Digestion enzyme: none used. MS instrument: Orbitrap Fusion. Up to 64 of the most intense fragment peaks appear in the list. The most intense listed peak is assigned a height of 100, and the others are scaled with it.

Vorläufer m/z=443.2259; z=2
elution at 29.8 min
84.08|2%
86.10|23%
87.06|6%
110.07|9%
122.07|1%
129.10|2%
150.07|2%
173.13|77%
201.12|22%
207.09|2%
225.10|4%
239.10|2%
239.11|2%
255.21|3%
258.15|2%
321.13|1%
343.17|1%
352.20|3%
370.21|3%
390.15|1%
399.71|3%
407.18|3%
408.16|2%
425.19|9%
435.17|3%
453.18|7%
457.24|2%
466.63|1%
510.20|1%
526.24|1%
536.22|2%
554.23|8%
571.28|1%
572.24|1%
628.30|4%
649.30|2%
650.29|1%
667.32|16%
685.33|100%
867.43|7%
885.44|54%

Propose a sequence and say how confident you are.
SLGGNSHTL
Certainty: very high, 99%

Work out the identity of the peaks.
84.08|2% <unknown>
86.10|23% <immonium L/I>
87.06|6% <immonium N>
110.07|9% <immonium H>
122.07|1% <unknown>
129.10|2% <unknown>
150.07|2% <unknown>
173.13|77% <a_2>
201.12|22% <b_2>
207.09|2% <SH-H2O internal>
225.10|4% <SH internal>
239.10|2% <unknown>
239.11|2% <HT internal>
255.21|3% <unknown>
258.15|2% <b_3>
321.13|1% <unknown>
343.17|1% <y_7(2+)>
352.20|3% <y_3-H2O>
370.21|3% <y_3>
390.15|1% <unknown>
399.71|3% <y_8(2+)>
407.18|3% <unknown>
408.16|2% <unknown>
425.19|9% <unknown>
435.17|3% <unknown>
453.18|7% <unknown>
457.24|2% <y_4>
466.63|1% <unknown>
510.20|1% <unknown>
526.24|1% <unknown>
536.22|2% <unknown>
554.23|8% <unknown>
571.28|1% <y_5>
572.24|1% <unknown>
628.30|4% <y_6>
649.30|2% <unknown>
650.29|1% <unknown>
667.32|16% <y_7-H2O>
685.33|100% <y_7>
867.43|7% <unknown>
885.44|54% <parent>